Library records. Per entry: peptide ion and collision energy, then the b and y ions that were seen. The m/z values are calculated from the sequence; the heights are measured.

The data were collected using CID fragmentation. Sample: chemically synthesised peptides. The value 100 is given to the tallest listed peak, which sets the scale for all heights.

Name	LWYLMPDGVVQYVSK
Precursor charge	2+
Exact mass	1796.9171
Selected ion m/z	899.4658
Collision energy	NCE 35
Peak m/z | abundance | assignment
300.171 | 3 | b2
463.234 | 10 | b3
496.277 | 1 | y4
576.318 | 7 | b4
624.335 | 2 | y5
707.359 | 28 | b5
723.404 | 3 | y6
749.884 | 5 | y13^2+
804.411 | 1 | b6
842.924 | 2 | y14^2+
879.493 | 2 | y8
994.520 | 1 | y9
1075.528 | 2 | b9
1091.573 | 100 | y10
1174.597 | 2 | b10
1222.614 | 18 | y11
1302.655 | 1 | b11
1335.698 | 6 | y12
1498.761 | 4 | y13
1564.787 | 2 | b13
END

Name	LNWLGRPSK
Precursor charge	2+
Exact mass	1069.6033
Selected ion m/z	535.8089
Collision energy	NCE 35
Peak m/z | abundance | assignment
228.134 | 31 | b2
234.145 | 2 | y2
272.664 | 6 | y5^2+
331.198 | 21 | y3
414.214 | 68 | b3
422.245 | 63 | y7^2+
462.756 | 3 | b8^2+
479.267 | 45 | y8^2+
487.299 | 7 | y4
527.298 | 84 | b4
544.320 | 100 | y5
657.404 | 80 | y6
740.420 | 31 | b6
843.484 | 76 | y7
924.505 | 9 | b8
957.526 | 3 | y8
END

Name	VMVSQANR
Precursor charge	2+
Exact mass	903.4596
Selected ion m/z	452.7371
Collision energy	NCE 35
Peak m/z | abundance | assignment
175.119 | 3 | y1
231.116 | 41 | b2
289.162 | 6 | y2
330.185 | 13 | b3
337.683 | 12 | y6^2+
360.199 | 10 | y3
403.203 | 7 | y7^2+
417.217 | 5 | b4
488.258 | 9 | y4
545.275 | 6 | b5
575.290 | 47 | y5
616.312 | 4 | b6
674.358 | 100 | y6
730.355 | 3 | b7
805.398 | 3 | y7
END

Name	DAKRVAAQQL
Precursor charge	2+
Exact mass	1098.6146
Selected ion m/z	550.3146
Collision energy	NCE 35
Peak m/z | abundance | assignment
187.071 | 2 | b2
260.160 | 13 | y2
285.672 | 2 | b5^2+
315.166 | 1 | b3
356.709 | 4 | b7^2+
388.219 | 6 | y3
393.235 | 1 | y7^2+
420.738 | 17 | b8^2+
457.283 | 28 | y8^2+
459.256 | 13 | y4
471.267 | 11 | b4
484.767 | 65 | b9^2+
492.801 | 100 | y9^2+
530.293 | 3 | y5
570.336 | 10 | b5
629.362 | 8 | y6
641.373 | 37 | b6
712.410 | 26 | b7
785.463 | 13 | y7
840.469 | 53 | b8
913.558 | 1 | y8
968.527 | 2 | b9
END

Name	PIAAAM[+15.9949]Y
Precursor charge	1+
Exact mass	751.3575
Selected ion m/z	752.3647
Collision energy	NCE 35
Peak m/z | abundance | assignment
282.181 | 24 | b3
329.117 | 24 | y2
353.218 | 38 | b4
400.154 | 22 | y3
424.255 | 69 | b5
471.191 | 24 | y4
542.228 | 52 | y5
571.291 | 100 | b6
655.312 | 3 | y6
END

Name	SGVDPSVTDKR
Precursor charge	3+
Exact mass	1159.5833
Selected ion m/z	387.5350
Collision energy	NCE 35
Peak m/z | abundance | assignment
145.061 | 10 | b2
152.111 | 2 | y2^2+
175.119 | 1 | y1
244.129 | 10 | b3
260.148 | 1 | y4^2+
303.214 | 10 | y2
353.198 | 2 | y6^2+
359.156 | 12 | b4
401.725 | 83 | y7^2+
459.238 | 100 | y8^2+
508.772 | 96 | y9^2+
519.289 | 2 | y4
537.283 | 23 | y10^2+
END

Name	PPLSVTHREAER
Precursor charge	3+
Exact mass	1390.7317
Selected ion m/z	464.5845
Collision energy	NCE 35
Peak m/z | abundance | assignment
175.119 | 4 | y1
195.113 | 1 | b2
308.197 | 1 | b3
375.199 | 3 | y3
399.204 | 1 | y6^2+
444.756 | 5 | b8^2+
449.728 | 9 | y7^2+
499.262 | 5 | y8^2+
504.241 | 2 | y4
509.277 | 2 | b9^2+
542.778 | 52 | y9^2+
544.796 | 1 | b10^2+
595.345 | 2 | b6
599.320 | 28 | y10^2+
609.317 | 15 | b11^2+
647.847 | 100 | y11^2+
END

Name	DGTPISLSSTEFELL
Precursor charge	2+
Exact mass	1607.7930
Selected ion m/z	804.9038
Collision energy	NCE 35
Peak m/z | abundance | assignment
245.186 | 12 | y2
274.103 | 6 | b3
374.229 | 6 | y3
484.240 | 56 | b5
521.297 | 18 | y4
571.272 | 18 | b6
650.340 | 21 | y5
684.356 | 65 | b7
751.387 | 26 | y6
771.388 | 62 | b8
838.419 | 29 | y7
858.420 | 9 | b9
925.451 | 100 | y8
959.468 | 29 | b10
1038.535 | 15 | y9
1088.511 | 29 | b11
1125.567 | 97 | y10
1235.579 | 18 | b12
1335.704 | 15 | y12
1364.622 | 65 | b13
1477.706 | 6 | b14
END

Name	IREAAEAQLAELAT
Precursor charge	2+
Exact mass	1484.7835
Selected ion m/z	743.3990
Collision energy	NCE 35
Peak m/z | abundance | assignment
270.192 | 1 | b2
304.187 | 1 | y3
399.235 | 1 | b3
433.229 | 2 | y4
470.272 | 2 | b4
491.769 | 2 | b9^2+
504.266 | 3 | y5
527.288 | 5 | b10^2+
541.309 | 3 | b5
591.809 | 24 | b11^2+
617.350 | 3 | y6
648.351 | 68 | b12^2+
670.352 | 14 | b6
683.870 | 100 | b13^2+
816.446 | 2 | y8
869.448 | 9 | b8
982.532 | 12 | b9
1053.569 | 13 | b10
1182.611 | 15 | b11
1295.695 | 4 | b12
END

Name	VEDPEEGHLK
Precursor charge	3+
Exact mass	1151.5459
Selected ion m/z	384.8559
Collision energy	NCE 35
Peak m/z | abundance | assignment
130.602 | 2 | y2^2+
147.113 | 3 | y1
199.132 | 3 | y3^2+
227.642 | 5 | y4^2+
229.118 | 31 | b2
260.197 | 3 | y2
292.164 | 4 | y5^2+
344.145 | 27 | b3
356.685 | 3 | y6^2+
397.256 | 4 | y3
405.211 | 94 | y7^2+
441.198 | 5 | b4
447.185 | 2 | b8^2+
454.277 | 17 | y4
462.725 | 100 | y8^2+
503.727 | 2 | b9^2+
527.246 | 32 | y9^2+
570.241 | 5 | b5
583.320 | 10 | y5
712.362 | 3 | y6
809.415 | 3 | y7
END

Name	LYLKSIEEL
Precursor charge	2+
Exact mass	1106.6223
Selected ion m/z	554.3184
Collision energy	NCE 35
Peak m/z | abundance | assignment
259.670 | 1 | b4^2+
261.145 | 8 | y2
277.155 | 46 | b2
390.239 | 21 | b3
424.250 | 3 | b7^2+
488.771 | 49 | b8^2+
497.776 | 4 | y8^2+
503.271 | 3 | y4
518.334 | 7 | b4
590.303 | 10 | y5
605.366 | 3 | b5
718.450 | 44 | b6
831.482 | 100 | y7
847.492 | 39 | b7
976.535 | 45 | b8
994.546 | 5 | y8
END

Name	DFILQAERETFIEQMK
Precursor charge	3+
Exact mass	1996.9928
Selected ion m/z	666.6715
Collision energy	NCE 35
Peak m/z | abundance | assignment
263.103 | 13 | b2
278.153 | 2 | y2
324.673 | 3 | y5^2+
376.187 | 10 | b3
398.207 | 4 | y6^2+
406.212 | 4 | y3
448.731 | 2 | y7^2+
487.259 | 8 | b8^2+
489.271 | 7 | b4
513.252 | 3 | y8^2+
535.254 | 23 | y4
551.780 | 10 | b9^2+
591.303 | 12 | y9^2+
602.304 | 44 | b10^2+
617.329 | 18 | b5
648.339 | 100 | y5
655.824 | 30 | y10^2+
675.838 | 19 | b11^2+
688.366 | 8 | b6
691.343 | 19 | y11^2+
732.380 | 22 | b12^2+
755.372 | 28 | y12^2+
795.407 | 32 | y6
796.901 | 23 | b13^2+
811.914 | 66 | y13^2+
817.409 | 8 | b7
860.931 | 12 | b14^2+
868.456 | 44 | y14^2+
896.455 | 5 | y7
926.451 | 19 | b15^2+
941.990 | 3 | y15^2+
973.510 | 3 | b8
1025.497 | 2 | y8
1102.553 | 4 | b9
1203.600 | 4 | b10
1350.669 | 2 | b11
END